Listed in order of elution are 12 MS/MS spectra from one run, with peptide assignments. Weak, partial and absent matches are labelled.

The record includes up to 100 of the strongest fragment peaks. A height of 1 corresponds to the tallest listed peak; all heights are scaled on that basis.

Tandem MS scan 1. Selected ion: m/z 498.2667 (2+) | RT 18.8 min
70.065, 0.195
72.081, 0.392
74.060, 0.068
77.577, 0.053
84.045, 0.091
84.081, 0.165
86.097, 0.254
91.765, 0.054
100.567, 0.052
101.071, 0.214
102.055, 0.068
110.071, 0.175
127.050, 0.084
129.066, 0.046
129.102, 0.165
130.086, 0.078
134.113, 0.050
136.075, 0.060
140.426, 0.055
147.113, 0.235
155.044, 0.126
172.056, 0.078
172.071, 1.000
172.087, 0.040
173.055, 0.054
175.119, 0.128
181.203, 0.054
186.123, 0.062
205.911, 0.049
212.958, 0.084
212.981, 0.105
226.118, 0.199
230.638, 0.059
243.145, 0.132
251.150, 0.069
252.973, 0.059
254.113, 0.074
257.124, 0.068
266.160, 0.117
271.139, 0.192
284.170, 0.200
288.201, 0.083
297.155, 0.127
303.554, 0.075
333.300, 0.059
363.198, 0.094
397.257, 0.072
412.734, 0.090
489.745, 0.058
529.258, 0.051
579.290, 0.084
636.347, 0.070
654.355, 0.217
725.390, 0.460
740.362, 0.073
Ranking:
- GNVAEQLHK, 99%
PTMs: none
Formula: C42H70N14O14
Explained intensity: 67%
Order taken from the database: G1-N2, E5-Q6
Matched peaks:
b2: 172.071
y6: 725.390
imm(V): 72.081
imm(L/I): 86.097
y1: 147.113
y5: 654.355
imm(Q): 101.071
y2: 284.170
b3: 271.139
imm(H): 110.071
y1-H2O: 129.102
imm(K-NH3): 84.081
a3: 243.145
b2-NH3: 155.044
y2-H2O: 266.160
y6++: 363.198
imm(E-H2O): 84.045
y7++: 412.734
y1-NH3: 130.086
b3-NH3: 254.113
y3: 397.257
y5-H2O: 636.347
int LH: 251.150
imm(E): 102.055

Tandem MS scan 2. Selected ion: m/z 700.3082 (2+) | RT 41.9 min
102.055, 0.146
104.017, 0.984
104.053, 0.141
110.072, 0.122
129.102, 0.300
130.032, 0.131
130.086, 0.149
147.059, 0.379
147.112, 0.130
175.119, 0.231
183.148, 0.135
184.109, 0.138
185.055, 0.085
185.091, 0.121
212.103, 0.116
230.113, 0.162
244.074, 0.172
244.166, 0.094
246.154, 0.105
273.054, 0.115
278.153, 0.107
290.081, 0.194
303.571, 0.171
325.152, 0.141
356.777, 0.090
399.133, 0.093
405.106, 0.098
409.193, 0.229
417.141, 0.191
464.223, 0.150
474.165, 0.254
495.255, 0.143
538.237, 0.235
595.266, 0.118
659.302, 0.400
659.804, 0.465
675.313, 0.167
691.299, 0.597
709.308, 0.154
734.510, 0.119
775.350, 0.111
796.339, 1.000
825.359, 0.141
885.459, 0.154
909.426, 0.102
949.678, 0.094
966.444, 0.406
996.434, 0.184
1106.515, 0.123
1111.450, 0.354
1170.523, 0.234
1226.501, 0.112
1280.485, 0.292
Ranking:
- QTGM[Oxidation]GISNMW[Dioxidation]AR, 85%
- another sequence or form, 15%
PTMs: oxidation on M4 and dioxidation on W10
Formula: C56H90N18O20S2
Explained intensity: 33%
Order taken from the database: Q1-T2, G3-M4
Matched peaks:
y6: 796.339
b7: 691.299
y8: 966.444
b5-NH3: 474.165
y1: 175.119
b4-NH3: 417.141
b2: 230.113
y5: 709.308
y3: 464.223
imm(M): 104.053
y4: 595.266
b2-H2O: 212.103
y2: 246.154
y7: 909.426

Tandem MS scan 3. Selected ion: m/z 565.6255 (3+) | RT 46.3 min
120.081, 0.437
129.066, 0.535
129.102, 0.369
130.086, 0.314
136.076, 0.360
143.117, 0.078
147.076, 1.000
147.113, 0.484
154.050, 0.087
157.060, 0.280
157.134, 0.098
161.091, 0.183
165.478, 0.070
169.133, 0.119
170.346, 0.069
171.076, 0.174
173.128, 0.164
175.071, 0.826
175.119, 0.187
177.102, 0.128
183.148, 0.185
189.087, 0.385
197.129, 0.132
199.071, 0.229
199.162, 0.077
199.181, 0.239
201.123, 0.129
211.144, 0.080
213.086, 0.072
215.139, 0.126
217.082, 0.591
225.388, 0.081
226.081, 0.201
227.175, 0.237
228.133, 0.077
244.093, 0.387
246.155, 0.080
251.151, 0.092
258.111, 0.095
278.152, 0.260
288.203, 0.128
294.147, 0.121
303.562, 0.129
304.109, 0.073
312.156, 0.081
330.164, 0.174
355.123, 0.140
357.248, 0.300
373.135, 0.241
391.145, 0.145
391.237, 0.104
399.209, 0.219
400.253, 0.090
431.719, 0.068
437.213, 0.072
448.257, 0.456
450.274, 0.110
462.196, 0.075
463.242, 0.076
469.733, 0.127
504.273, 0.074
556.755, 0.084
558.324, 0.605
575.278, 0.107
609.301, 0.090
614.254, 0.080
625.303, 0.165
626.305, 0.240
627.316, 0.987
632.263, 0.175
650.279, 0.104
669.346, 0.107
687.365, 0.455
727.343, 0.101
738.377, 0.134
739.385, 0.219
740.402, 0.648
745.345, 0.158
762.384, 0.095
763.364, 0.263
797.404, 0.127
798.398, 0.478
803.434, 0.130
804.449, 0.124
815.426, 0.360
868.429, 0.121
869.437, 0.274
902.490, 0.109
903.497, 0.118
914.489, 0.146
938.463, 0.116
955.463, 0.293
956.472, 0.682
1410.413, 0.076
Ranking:
- TSTGYGTLVQEGGSPIK, 99%
PTMs: none
Formula: C73H119N19O27
Explained intensity: 30%
Order taken from the database: T3-L8, G13-S14, P15-I16
Matched peaks:
y6: 558.324
y1: 147.113
y8-NH3: 798.398
y7: 687.365
int EGG: 244.093
b2: 189.087
y1-H2O: 129.102
imm(Y): 136.076
y8: 815.426
y1-NH3: 130.086
y3: 357.248
b8-H2O: 763.364
y8-H2O++: 399.209
int EGG-H2O: 226.081
a2: 161.091
b2-H2O: 171.076
y9: 914.489
y16++: 797.404
y7-H2O: 669.346
b7-H2O: 650.279
y5++: 251.151

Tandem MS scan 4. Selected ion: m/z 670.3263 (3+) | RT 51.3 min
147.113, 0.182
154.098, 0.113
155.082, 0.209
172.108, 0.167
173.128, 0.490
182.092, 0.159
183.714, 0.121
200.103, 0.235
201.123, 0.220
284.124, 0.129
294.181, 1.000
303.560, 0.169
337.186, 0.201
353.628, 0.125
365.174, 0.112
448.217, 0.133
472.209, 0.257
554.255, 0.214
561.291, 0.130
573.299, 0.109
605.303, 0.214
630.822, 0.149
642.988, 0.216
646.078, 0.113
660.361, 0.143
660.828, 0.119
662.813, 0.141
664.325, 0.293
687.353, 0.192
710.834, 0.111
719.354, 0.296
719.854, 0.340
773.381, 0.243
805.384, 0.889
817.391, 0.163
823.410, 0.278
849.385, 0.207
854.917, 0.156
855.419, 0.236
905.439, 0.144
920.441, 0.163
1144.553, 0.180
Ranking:
- QATVGDIN[Deamidated]TERPGM[Oxidation]LDFK, 75%
- QATVGDIN[Deamidated]TERP[Oxidation]GMLDFK, 20%
Matched peaks (first sequence):
y2: 294.181
y14++: 805.384
int TV-CO: 173.128
y12++ isotope: 719.854
y12++: 719.354
p-H2O+++: 664.325
y7: 823.410
y14-CH4SO++: 773.381
y15++ isotope: 855.419
b2: 200.103
int TV: 201.123
y10++: 605.303
b6-H2O: 554.255
int PG: 155.082
b16-H2O++: 849.385
y12-CH4SO++: 687.353
y1: 147.113
a2: 172.108
b2-H2O: 182.092
y15++: 854.917
y16++: 905.439
y11++: 662.813
b3-NH3: 284.124
y12-NH3++: 710.834
y10-CH4SO++: 573.299

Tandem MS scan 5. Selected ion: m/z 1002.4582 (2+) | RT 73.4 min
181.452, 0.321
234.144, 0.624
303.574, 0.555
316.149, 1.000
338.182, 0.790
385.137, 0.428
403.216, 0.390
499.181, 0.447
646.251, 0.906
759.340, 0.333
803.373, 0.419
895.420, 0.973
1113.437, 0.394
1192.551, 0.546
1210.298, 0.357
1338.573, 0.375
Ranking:
- STELDKELAEEIFNC[Trioxidation]SK, 40%
- another sequence or form, 60%
Matched peaks:
y5: 646.251
y2: 234.144
y4: 499.181
y3: 385.137
b7: 803.373
y6: 759.340

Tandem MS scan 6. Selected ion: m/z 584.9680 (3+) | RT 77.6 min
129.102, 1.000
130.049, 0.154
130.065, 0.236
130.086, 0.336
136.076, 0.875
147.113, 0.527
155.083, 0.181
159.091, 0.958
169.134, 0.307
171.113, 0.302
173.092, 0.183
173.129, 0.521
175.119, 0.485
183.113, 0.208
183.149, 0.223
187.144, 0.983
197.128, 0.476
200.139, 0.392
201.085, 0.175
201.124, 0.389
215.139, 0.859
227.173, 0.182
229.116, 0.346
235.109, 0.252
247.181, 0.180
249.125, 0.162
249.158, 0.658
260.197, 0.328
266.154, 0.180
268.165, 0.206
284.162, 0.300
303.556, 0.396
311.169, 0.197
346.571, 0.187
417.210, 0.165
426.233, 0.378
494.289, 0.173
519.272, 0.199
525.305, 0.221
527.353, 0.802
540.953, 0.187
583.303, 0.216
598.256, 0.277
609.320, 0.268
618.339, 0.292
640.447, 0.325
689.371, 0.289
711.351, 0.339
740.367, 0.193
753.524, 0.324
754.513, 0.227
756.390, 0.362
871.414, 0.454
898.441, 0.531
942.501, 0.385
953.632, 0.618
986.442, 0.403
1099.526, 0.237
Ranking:
- LTNPVQLDDFDAYIK via the M+1 peak, 99%
PTMs: none
Formula: C80H122N18O26
Explained intensity: 38%
Order taken from the database: L1-T2, N3-P4, A12-Y13
Matched peaks:
y1-H2O: 129.102
a2: 187.144
imm(Y): 136.076
b2: 215.139
y1: 147.113
b2-H2O: 197.128
y7: 871.414
y8: 986.442
b4: 426.233
y6: 756.390
y1-NH3: 130.086
y2: 260.197
y5: 609.320
y9: 1099.526
b5: 525.305
b3-H2O: 311.169
y4: 494.289

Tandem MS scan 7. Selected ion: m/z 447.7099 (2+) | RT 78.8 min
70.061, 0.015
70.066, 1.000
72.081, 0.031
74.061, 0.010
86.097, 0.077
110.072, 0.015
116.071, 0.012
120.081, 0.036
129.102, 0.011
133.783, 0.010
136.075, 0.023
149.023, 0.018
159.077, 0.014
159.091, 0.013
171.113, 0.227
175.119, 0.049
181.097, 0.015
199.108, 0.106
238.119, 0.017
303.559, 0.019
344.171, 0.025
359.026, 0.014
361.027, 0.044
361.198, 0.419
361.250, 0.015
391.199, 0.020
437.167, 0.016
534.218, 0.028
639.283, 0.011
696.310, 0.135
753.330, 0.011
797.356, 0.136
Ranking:
- PTGYDWR, 99%
PTMs: none
Formula: C41H55N11O12
Explained intensity: 87%
Order taken from the database: Y4-D5
Matched peaks:
imm(P): 70.066
y2: 361.198
a2: 171.113
y6: 797.356
y5: 696.310
b2: 199.108
y1: 175.119
b5: 534.218
y2-NH3: 344.171
imm(Y): 136.075
b3-H2O: 238.119
int TGYD: 437.167
b2-H2O: 181.097
int TG: 159.077
imm(W): 159.091
y4: 639.283
imm(T): 74.061

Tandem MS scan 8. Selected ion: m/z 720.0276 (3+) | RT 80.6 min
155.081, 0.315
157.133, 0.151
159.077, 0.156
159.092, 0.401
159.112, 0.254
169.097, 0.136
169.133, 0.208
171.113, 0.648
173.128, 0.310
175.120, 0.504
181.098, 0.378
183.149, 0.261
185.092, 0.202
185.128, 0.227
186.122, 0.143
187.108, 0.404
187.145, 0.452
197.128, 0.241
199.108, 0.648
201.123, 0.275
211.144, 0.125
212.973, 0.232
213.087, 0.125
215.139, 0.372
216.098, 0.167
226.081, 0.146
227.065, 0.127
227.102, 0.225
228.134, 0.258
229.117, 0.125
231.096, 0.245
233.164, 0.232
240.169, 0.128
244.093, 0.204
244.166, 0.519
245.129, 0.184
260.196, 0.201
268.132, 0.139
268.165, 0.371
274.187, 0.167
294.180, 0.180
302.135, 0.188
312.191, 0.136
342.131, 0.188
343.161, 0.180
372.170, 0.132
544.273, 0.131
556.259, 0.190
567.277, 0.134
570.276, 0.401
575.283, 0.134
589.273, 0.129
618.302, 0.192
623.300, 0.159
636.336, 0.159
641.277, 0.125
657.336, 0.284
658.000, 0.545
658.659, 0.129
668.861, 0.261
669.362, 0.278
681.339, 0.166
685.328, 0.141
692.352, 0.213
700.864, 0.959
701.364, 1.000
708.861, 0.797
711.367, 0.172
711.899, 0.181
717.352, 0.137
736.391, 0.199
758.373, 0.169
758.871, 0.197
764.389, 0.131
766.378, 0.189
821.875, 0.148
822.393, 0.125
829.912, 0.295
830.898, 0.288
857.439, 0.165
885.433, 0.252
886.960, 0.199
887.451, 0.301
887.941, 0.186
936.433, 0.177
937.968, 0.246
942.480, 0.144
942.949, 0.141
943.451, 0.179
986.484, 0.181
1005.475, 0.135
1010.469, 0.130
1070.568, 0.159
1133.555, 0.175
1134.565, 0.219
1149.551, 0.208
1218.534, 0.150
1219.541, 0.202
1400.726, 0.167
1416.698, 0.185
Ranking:
- VSPTIEDP[Oxidation]GIFEHIEAM[Oxidation]LK, 25%
- another sequence or form, 75%
Matched peaks:
y12++: 708.861
b2: 187.108
y15++: 887.451
y14++: 830.898
a2: 159.112
y16++: 937.968
y9 isotope: 1134.565
y2: 260.196
y13++: 766.378
y12: 1416.698
y8: 986.484
y9: 1133.555
y7: 857.439
b2-H2O: 169.097
y9++: 567.277
y14-NH3++: 822.393

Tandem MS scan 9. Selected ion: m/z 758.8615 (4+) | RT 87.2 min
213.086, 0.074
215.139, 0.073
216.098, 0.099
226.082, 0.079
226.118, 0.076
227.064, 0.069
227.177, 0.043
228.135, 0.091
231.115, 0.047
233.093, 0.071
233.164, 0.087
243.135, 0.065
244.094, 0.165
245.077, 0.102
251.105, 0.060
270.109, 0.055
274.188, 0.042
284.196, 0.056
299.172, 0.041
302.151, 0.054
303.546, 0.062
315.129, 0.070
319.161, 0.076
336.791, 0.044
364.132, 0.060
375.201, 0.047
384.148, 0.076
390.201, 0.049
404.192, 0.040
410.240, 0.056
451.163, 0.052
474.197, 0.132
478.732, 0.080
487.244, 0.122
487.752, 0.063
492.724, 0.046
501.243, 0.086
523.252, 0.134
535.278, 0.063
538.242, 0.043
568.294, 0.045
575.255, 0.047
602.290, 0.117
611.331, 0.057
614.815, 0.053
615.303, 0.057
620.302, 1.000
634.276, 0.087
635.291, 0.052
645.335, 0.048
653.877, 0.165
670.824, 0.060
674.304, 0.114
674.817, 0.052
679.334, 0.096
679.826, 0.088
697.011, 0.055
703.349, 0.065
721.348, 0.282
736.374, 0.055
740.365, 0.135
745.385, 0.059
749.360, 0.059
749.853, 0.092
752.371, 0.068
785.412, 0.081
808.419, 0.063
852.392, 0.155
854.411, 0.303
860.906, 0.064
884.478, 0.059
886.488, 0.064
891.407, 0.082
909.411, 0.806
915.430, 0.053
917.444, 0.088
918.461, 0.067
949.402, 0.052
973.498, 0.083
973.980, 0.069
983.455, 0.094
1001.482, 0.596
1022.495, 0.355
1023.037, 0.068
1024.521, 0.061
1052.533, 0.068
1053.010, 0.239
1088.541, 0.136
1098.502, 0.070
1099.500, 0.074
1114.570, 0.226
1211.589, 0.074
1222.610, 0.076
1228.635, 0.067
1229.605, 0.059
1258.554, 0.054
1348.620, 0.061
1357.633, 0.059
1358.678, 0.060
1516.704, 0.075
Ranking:
- GVFHGIENFINEASYMSILGMTPGFGDK via the M+1 peak, 55%
- GVFHGIENFIN[Deamidated]EASYMSILGMTPGFGDK, 35%
- another sequence or form, 10%
Matched peaks (first sequence):
y6: 620.302
y9: 909.411
b9: 1001.482
y10: 1022.495
b8: 854.411
y7: 721.348
b19-H2O++: 1053.010
b10: 1114.570
int EN: 244.094
y8: 852.392
b7: 740.365
y5: 523.252
int PGFGD: 474.197
y6-H2O: 602.290
int EN-CO: 216.098
b12++: 679.334
b9-H2O: 983.455
b14-NH3++: 749.853
int IN: 228.135
b9++: 501.243
y9-H2O: 891.407
int EN-H2O: 226.082
y12: 1222.610
y3: 319.161
y14: 1516.704
b11-NH3: 1211.589
int IE-CO: 215.139
int MT: 233.093
int NEA: 315.129
int IE: 243.135
y7-H2O: 703.349
b25-NH3++: 1348.620
int SY: 251.105
b12-NH3++: 670.824
b12: 1357.633
b14-H2O++: 749.360
b6: 611.331
int ILG: 284.196
int LGM: 302.151
b11++: 614.815
int NFI: 375.201
b9-NH3++: 492.724
y11++: 568.294
int IL: 227.177

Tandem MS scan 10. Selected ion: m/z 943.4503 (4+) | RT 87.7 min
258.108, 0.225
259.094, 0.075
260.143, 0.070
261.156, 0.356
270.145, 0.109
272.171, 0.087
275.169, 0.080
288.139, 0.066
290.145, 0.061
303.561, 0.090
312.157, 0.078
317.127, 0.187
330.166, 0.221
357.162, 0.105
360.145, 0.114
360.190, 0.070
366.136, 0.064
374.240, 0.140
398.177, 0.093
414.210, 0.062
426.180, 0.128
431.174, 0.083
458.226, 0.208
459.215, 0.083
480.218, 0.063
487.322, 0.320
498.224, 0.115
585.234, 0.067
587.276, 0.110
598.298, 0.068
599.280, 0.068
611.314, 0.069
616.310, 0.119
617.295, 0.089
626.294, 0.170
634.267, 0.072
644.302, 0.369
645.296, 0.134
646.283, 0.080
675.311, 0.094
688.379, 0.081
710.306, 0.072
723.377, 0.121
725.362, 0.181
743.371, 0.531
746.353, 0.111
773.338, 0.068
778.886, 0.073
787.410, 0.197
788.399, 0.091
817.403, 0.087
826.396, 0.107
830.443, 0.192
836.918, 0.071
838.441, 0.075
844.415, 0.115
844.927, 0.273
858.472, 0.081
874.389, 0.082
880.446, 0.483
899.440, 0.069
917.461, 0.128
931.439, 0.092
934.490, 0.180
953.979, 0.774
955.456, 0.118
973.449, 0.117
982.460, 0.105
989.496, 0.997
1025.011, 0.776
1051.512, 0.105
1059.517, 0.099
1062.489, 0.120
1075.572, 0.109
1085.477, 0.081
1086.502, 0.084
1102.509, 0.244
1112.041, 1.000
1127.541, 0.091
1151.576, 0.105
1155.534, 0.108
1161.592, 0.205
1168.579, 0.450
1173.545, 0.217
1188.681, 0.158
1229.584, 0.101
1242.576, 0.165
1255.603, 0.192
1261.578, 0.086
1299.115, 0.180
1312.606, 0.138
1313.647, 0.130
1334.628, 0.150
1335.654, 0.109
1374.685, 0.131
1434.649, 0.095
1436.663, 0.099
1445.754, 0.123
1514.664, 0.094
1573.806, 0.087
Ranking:
- SLEQWVTEEASC[Propionamide]LC[Propionamide]AAFADQAGRPFSPMDLLNK via the M+1 peak, 99%
PTMs: propionamide on C12 and propionamide on C14
Formula: C164H253N43O53S3
Explained intensity: 68%
Order taken from the database: S1-E3, A21-R23, P24-F25, P27-D29, N32-K33
Matched peaks:
y20++: 1112.041
y18++: 989.496
y19++: 1025.011
y17++: 953.979
b6: 743.371
y16++: 880.446
y21++: 1168.579
b5: 644.302
y2: 261.156
y4: 487.322
y15++: 844.927
b9: 1102.509
int EQ: 258.108
b3: 330.166
b10: 1173.545
b4: 458.226
y10: 1161.592
y14++: 787.410
y7: 830.443
y22++: 1255.603
int C[Propionamide]AA: 317.127
b6-H2O: 725.362
y23++: 1299.115
b5-H2O: 626.294
b11-H2O: 1242.576
y24++: 1334.628
y3: 374.240
y8: 917.461
y13: 1445.754
y13++: 723.377
a5: 616.310
b8-H2O: 955.456
b8: 973.449
b7: 844.415
b10-H2O: 1155.534
b7-H2O: 826.396
y14: 1573.806
int TEEA: 431.174
b9-NH3: 1085.477
b3-H2O: 312.157
int EE: 259.094
y14-NH3++: 778.886
int C[Propionamide]L-CO: 260.143
int C[Propionamide]L: 288.139

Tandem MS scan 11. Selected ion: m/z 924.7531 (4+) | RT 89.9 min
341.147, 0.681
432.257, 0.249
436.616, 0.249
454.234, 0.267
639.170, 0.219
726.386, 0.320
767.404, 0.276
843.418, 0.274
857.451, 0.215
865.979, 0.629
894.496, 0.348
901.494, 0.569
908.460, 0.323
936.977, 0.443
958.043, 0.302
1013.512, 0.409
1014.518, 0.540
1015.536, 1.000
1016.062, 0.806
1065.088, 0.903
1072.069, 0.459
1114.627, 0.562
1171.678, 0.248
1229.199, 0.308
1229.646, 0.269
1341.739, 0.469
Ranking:
- NQLQELC[Propionamide]IPQDLVVDLASVVFGSQRPLLDSVAR via the M+2 peak, 85%
- NQLQELC[Propionamide]IPQ[Deamidated]DLVVDLASVVFGSQRPLLDSVAR via the M+1 peak, 5%
PTMs: propionamide on C7
Formula: C162H269N45O51S
Explained intensity: 49%
Order taken from the database: N1-L6, C7-I8, P9-L12, V14-D15, S18-D29, S30-R33
Matched peaks (first sequence):
y20++: 1065.088
int PQD: 341.147
y16++: 865.979
y17++: 901.494
y21++: 1114.627
b8 isotope: 1014.518
b8: 1013.512
y25+++: 894.496
b6: 726.386
y18++: 958.043
y4: 432.257

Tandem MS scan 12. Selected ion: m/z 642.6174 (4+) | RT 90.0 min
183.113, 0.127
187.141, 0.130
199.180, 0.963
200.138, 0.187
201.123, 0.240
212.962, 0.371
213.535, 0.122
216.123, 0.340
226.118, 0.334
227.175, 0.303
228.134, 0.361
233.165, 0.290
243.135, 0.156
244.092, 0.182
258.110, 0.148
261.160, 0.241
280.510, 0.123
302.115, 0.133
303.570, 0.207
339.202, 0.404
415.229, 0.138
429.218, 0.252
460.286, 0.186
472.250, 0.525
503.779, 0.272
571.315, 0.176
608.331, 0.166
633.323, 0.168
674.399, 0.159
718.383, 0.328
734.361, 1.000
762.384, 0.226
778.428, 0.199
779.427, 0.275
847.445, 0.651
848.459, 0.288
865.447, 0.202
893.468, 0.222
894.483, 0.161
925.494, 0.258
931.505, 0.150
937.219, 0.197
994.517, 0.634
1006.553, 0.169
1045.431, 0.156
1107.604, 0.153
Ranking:
- LIPQLPTLENLLNIFISNSGIEK via the M+1 peak, 55%
- another sequence or form, 45%
Matched peaks:
y7: 734.361
a2: 199.180
y8: 847.445
y9: 994.517
int IPQ: 339.202
b2: 227.175
y10: 1107.604
y8-H2O++: 415.229

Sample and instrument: Organism(s): Bos taurus. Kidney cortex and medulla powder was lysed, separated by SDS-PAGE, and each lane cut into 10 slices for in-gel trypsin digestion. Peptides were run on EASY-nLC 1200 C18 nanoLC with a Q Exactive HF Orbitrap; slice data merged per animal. Conditions of this sample: strain: German Holstein; material: kidney cortex and medulla; medium: total mixed ration, 15% crude protein. The digestion used trypsin. Mass spectrometer: Q Exactive HF.